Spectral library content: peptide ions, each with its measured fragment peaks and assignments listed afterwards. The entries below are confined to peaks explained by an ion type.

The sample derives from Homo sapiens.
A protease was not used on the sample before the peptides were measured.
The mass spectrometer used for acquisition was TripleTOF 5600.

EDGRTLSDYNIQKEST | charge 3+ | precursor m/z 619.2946
> 120.067[204] [y1]
> 136.078[541] [Y immonium]
> 440.193[141] [b4-H2O]
> 464.234[361] [y4]
> 541.234[274] [b5-H2O]
> 574.280[204] [y5-H2O]
> 575.267[257] [y5-NH3]
> 592.295[478] [y5]
> 654.325[267] [b6-H2O]
> 672.334[113] [b6]
> 705.377[323] [y6]
> 741.358[138] [b7-H2O]
> 759.375[101] [b7]
> 819.425[240] [y7]
> 856.374[468] [b8-H2O]
> 874.383[999] [b8]
> 1019.442[123] [b9-H2O]
> 1037.453[233] [b9]
> 1133.488[152] [b10-H2O]
> 1151.511[614] [b10]
> 1264.589[103] [b11]
> 1631.785[167] [b14-H2O]
> 1649.781[128] [b14]
> 1718.801[146] [b15-H2O]
> 1736.812[170] [b15]
Posterior probability: 99%

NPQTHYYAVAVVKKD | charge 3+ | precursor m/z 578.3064
> 136.078[137] [Y immonium]
> 262.141[151] [y2]
> 270.184[46] [internal VAV]
> 390.240[110] [y3]
> 488.226[34] [b8²⁺]
> 489.308[72] [y4]
> 560.259[37] [b5-H2O]
> 588.374[128] [y5]
> 659.410[232] [y6]
> 741.334[59] [b6]
> 758.479[99] [y7]
> 829.516[98] [y8]
> 947.448[52] [a8]
> 958.401[81] [b8-NH3]
> 975.430[80] [b8]
> 1074.507[36] [b9]
> 1521.816[39] [y13]
> 1618.886[161] [y14]
> 1732.914[999] [precursor]
Posterior probability: 99%